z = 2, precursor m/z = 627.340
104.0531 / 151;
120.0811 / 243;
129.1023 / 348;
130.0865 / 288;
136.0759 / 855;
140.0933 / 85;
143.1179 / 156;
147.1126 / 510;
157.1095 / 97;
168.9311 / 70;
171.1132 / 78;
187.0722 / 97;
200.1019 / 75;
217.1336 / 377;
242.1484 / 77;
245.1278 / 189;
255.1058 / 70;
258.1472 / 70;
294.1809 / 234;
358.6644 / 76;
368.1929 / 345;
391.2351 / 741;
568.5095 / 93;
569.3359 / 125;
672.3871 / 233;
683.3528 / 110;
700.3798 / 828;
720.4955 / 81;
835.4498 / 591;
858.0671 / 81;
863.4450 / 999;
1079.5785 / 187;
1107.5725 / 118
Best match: RLEVAMYPFK, high
PTMs: none; Elemental formula: C59H92N14O14S; Calculated mass: 1252.6638 Da; Share of listed intensity explained: 83%; Bonds covered: 5 of 9; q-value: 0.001; Source protein: Selenoprotein N (SELENON, Q9NZV5); Protein positions: 417-426; Species: Homo sapiens
Annotation: y1 147.1126, y2 294.1809, y3 391.2351, b5 569.3359, b6 700.3798, b7 863.4450, b9 1107.5725, y1-H2O 129.1023, y1-NH3 130.0865, b6-NH3 683.3528, a6 672.3871, a7 835.4498, int VA-CO 143.1179, int VA 171.1132, int PF-CO 217.1336, int PF 245.1278, immonium M 104.0531, immonium F 120.0811, immonium Y 136.0759

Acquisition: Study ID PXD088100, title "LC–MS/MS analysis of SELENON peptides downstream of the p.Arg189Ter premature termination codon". In terms of species, the sample is from Homo sapiens. Experimental condition: strain: HEK293; material: cultured cells; genotype: expressing wild-type SELENON (FLAG-tagged); treatment: sodium selenite; dose: 1 µM; extract: whole-cell lysate, gel-separated. Enzyme: trypsin. These are HCD spectra acquired on Q Exactive.